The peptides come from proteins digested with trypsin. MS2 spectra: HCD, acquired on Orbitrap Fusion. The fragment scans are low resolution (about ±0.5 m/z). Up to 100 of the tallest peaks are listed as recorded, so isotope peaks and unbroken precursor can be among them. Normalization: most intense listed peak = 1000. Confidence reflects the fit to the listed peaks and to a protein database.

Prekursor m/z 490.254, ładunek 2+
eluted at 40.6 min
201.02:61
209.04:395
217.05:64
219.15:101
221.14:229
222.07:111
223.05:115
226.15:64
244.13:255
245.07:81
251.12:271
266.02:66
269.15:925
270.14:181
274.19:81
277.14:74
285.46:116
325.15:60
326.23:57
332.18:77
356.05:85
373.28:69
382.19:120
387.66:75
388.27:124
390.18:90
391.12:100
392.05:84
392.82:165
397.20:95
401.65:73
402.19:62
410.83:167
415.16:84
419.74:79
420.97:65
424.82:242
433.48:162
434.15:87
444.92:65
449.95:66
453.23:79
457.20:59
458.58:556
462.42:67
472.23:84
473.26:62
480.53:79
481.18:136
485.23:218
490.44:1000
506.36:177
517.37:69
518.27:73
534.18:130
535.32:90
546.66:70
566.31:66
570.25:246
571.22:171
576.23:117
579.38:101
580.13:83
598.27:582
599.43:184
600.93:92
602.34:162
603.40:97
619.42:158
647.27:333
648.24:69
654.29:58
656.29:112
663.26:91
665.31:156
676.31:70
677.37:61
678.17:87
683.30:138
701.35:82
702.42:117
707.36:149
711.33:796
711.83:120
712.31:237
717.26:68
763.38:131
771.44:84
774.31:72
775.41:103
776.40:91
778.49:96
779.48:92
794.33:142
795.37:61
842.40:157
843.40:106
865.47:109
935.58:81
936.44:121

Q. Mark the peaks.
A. 209.04 b2; 251.12 y2-18; 269.15 y2; 356.05 b3; 382.19 y3; 457.20 a4; 481.18 prec-18^2+; 485.23 b4; 598.27 b5; 599.43 b5 isotope; 711.33 b6; 771.44 y6; 842.40 y7; 843.40 y7 isotope

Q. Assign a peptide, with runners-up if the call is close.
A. HAM[Oxidation]EIIHL
Certainty: 99%

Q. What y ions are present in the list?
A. y2, y3, y6 and y7.

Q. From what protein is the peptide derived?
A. Small ribosomal subunit protein uS7z (RPS5A, Q9ZUT9), residues 98 to 105; it is shared, with other genes numbering 2.